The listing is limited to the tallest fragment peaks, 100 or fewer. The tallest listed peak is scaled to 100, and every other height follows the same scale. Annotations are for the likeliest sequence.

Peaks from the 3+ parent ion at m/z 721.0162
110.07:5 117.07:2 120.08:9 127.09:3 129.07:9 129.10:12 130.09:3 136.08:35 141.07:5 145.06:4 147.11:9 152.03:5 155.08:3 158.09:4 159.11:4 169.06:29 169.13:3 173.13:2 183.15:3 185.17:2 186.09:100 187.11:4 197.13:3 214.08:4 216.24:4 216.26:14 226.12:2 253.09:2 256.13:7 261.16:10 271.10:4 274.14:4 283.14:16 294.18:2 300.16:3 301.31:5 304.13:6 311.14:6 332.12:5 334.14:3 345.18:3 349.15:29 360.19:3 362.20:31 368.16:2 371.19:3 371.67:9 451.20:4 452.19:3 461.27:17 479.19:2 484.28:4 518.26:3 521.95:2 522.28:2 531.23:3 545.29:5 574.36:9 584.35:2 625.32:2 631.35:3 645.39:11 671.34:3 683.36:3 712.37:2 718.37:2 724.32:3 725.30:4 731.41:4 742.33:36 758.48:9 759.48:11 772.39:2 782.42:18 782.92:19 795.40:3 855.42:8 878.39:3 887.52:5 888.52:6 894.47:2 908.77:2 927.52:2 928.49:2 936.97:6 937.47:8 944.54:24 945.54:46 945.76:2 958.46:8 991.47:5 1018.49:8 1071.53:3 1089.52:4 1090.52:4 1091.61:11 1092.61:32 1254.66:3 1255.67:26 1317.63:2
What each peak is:
  147.11 y1 +K
  531.23 y5
  742.33 y7 +PN
  371.67 y7^2
  855.42 y8 +I
  1018.49 y9 +Y
  1089.52 y10 +A
  1317.63 y12 +DL
  936.97 y17^2
  145.06 b2 +GS
  129.10 y1-H2O
  130.09 y1-NH3
  187.11 y2-NH3
  274.14 y3-NH3
  724.32 y7-H2O
  725.30 y7-NH3
  214.08 b3-H2O
  271.10 b4-H2O
  368.16 b5-H2O
  117.07 a2
  110.07 immonium H
  136.08 immonium Y
  937.47 y17^2 iso1
  1090.52 y10 iso1
Assignment: GSSGPPVYVDLAYIPNHCSGK
Chance of being right: 90%
Monoisotopic mass: 2160.0310 Da | Share of listed intensity explained: 21% | Bonds covered: 9 of 20 | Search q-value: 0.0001 | Protein match: Microtubule-associated protein 1A (Map1a, Q9QYR6) | Precursor neutral mass: 2160.027 Da | Order not shown by the fragments: G1-S2, S3-G4, P5-V9, D10-L11, P15-N16, H17-G20

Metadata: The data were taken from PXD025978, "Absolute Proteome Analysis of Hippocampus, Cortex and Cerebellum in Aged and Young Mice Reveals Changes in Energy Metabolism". Sample origin: Mus musculus. Label-free total protein approach proteomics comparing young (1 month) and aged (22 month) mouse brains. Hippocampus, frontal cortex and cerebellum from five animals per age group were analysed to assess age-related changes in energy metabolism and neurotransmission proteins. Sample conditions: strain: C57BL/10J; extract: SDS lysate, MED FASP LysC and trypsin digest. The proteins were cleaved with trypsin. Spectra from Q Exactive HF, fragmentation method HCD.